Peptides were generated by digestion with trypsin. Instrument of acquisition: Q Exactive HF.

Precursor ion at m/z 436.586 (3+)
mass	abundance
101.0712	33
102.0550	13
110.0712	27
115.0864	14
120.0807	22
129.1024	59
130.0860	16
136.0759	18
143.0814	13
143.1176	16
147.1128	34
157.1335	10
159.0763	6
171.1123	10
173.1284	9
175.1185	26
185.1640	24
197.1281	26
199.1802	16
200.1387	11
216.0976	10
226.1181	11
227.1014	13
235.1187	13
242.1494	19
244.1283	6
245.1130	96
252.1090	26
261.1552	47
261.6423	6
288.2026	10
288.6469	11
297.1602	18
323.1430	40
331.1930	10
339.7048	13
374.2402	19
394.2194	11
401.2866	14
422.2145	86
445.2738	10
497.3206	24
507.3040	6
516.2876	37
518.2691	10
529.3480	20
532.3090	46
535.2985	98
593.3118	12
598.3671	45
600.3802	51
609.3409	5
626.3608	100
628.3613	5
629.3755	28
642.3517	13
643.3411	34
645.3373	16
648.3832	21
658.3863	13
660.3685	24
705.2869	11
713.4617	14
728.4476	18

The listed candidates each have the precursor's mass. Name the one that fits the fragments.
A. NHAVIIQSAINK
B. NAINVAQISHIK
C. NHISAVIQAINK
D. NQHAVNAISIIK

A, namely NHAVIIQSAINK. Compare the matched b and y ions: 11 for A, 1 for B, 5 for C and 1 for D.

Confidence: near certain, 99%
Assignments: {"y1": 147.1128, "y2": 261.1552, "y3": 374.2402, "y4": 445.2738, "y5": 532.3090, "y6": 660.3685, "b2": 252.1090, "b3": 323.1430, "b4": 422.2145, "b5": 535.2985, "b6": 648.3832, "y1-H2O": 129.1024, "y1-NH3": 130.0860, "y2-NH3": 244.1283, "y6-H2O": 642.3517, "y6-NH3": 643.3411, "b5-NH3": 518.2691, "a4": 394.2194, "a5": 507.3040, "imm. Q": 101.0712, "imm. H": 110.0712}